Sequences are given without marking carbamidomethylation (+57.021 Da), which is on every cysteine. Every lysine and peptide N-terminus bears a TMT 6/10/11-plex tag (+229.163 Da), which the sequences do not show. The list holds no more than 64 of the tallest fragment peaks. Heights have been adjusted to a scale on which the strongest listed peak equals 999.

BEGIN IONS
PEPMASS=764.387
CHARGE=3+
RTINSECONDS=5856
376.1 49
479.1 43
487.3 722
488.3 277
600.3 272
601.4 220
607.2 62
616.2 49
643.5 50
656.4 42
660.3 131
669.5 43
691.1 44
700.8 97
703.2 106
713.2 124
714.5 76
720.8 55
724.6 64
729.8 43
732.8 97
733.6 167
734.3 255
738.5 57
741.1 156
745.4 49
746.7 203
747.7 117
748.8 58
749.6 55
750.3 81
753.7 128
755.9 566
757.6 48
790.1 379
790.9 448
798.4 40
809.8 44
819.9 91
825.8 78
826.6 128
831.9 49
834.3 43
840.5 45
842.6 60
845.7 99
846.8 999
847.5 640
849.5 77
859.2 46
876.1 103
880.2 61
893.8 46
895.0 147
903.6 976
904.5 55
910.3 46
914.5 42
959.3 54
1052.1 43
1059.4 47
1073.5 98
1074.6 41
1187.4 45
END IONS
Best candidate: ILECDDETMELILPSGAR
Certainty: probable, 90%
Alternative assignments: none
Modified residues: only the fixed ones | Molecular formula: C94[13C]4H164N23[15N]O34S2 | Monoisotopic mass: 2290.1388 Da | Matched intensity: 32% | Bonds covered: 5 of 17 | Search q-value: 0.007 | Precursor neutral mass: 2290.139 Da | Order not shown by the fragments: I1-C4, D5-E10, P14-R18
Annotated peaks:
846.8  b12(2+)
487.3  y5
790.1  b11(2+)
488.3  y5+i
600.3  y6
733.6  b10(2+)
826.6  y8
713.2  y7
745.4  b4

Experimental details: The sample under study is from Mus musculus. Sample details: material: liver; strain: Collaborative Cross inbred strains (mixed); mixed: 10 Collaborative Cross mice of both sexes plus pooled reference channel. Digestion was done with trypsin. Instrument = Orbitrap Fusion Lumos; fragmentation = CID. Fragment masses are of low resolution, good to about 0.5 m/z.